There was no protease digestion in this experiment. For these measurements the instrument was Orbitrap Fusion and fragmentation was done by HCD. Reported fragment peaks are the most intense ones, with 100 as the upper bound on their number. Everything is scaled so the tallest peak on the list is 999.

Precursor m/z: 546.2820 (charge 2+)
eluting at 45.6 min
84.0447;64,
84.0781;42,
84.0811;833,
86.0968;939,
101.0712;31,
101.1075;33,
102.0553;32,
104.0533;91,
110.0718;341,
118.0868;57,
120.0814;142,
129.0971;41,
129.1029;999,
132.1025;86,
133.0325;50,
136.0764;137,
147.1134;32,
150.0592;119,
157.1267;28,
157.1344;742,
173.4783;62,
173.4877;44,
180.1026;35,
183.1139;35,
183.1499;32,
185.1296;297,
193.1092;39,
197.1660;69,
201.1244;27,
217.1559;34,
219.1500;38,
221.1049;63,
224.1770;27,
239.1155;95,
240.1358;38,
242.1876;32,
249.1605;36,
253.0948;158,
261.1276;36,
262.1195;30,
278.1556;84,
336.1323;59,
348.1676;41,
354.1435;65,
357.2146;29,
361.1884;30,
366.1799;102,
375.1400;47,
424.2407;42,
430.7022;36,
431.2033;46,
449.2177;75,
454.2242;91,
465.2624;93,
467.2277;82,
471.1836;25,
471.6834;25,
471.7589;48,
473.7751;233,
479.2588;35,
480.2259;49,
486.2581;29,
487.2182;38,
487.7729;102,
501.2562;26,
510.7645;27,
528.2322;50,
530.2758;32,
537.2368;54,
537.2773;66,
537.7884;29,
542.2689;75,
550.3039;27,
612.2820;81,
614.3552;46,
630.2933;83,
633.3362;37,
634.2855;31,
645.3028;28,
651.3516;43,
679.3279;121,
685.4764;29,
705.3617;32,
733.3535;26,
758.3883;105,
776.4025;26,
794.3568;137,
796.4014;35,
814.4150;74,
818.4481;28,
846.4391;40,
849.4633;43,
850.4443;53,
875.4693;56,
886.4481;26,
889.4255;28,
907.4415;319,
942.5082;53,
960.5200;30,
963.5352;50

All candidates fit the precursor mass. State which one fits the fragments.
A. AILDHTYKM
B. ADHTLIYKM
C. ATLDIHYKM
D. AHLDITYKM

Choice A (AILDHTYKM).

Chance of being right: 99%
Labelled peaks:
- immonium L/I, 86.0968
- immonium K-17, 84.0811
- a2, 157.1344
- immonium H, 110.0718
- y7, 907.4415
- b2, 185.1296
- internal DH, 253.0948
- immonium Y, 136.0764
- y6, 794.3568
- y5, 679.3279
- y1, 150.0592
- internal LDH, 366.1799
- internal HT, 239.1155
- immonium M, 104.0533
- y7^2+, 454.2242
- y2, 278.1556
- internal LDHT, 467.2277
- y4, 542.2689
- b7, 814.4150
- parent-18^2+, 537.2773
- internal DHT, 354.1435
- internal HT-18, 221.1049
- internal DHT-18, 336.1323
- b8, 942.5082
- b8^2+, 471.7589
- b6, 651.3516
- b6-18, 633.3362
- y2-17, 261.1276
- b7-18, 796.4014
- immonium K, 101.1075
- internal HTYK, 530.2758
- y7-18, 889.4255
- b5, 550.3039
- y8^2+, 510.7645
Likely co-fragmented peptide: KIDEKNFVV (2+, m/z 546.31): y1 118.0868, y2 217.1559, b2 242.1876, b3 357.2146, b4 486.2581, b5 614.3552, b7 875.4693